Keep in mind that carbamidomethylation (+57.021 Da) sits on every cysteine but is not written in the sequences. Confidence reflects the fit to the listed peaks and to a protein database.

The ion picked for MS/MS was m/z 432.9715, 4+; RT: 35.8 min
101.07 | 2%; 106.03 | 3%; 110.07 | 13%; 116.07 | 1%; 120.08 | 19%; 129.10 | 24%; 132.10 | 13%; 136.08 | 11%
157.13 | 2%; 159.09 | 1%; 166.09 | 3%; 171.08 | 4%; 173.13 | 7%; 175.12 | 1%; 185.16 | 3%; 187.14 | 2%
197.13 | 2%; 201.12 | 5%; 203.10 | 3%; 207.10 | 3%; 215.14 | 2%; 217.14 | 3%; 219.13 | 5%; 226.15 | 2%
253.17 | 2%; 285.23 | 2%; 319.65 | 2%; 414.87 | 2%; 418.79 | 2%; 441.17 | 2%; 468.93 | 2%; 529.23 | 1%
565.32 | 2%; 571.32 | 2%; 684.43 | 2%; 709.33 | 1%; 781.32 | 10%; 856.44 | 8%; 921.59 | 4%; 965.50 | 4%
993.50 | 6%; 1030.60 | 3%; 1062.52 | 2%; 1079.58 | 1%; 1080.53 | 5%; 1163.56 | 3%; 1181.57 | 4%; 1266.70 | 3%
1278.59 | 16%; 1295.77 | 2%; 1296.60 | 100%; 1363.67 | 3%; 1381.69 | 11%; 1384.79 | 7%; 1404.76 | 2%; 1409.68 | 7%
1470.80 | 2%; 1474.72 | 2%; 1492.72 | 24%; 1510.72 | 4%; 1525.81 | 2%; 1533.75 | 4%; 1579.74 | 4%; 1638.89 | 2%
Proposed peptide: LRFQSSHHSTDITSL
Est. probability: 99%
Other contenders: -
Molecular formula: C74H117N23O25
Bonds covered: 8 of 14
From protein: Endoplasmin (Hsp90b1, P08113)
Residues: 510-524
Protein's organism: Mus musculus
Neutral mass: 1727.857 Da
Assigned peaks: [(132.10, "y1"), (219.13, "y2"), (856.44, "b7"), (993.50, "b8"), (1080.53, "b9"), (1181.57, "b10"), (1296.60, "b11"), (1409.68, "b12"), (1510.72, "b13"), (201.12, "y2-H2O"), (253.17, "b2-NH3"), (1062.52, "b9-H2O"), (1163.56, "b10-H2O"), (1278.59, "b11-H2O"), (1492.72, "b13-H2O"), (1579.74, "b14-H2O"), (965.50, "a8"), (1381.69, "a12"), (187.14, "int IT-CO"), (197.13, "int IT-H2O"), (215.14, "int IT"), (441.17, "int HSTD"), (101.07, "imm Q"), (110.07, "imm H"), (120.08, "imm F")]

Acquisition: The biological source of the sample is Mus musculus. Conditions of this sample: extract: 80% acetonitrile supernatant, HLB solid phase extraction, reduced and alkylated peptides. The peptides went into the measurement without being digested by a protease. The instrument in this experiment was Q Exactive.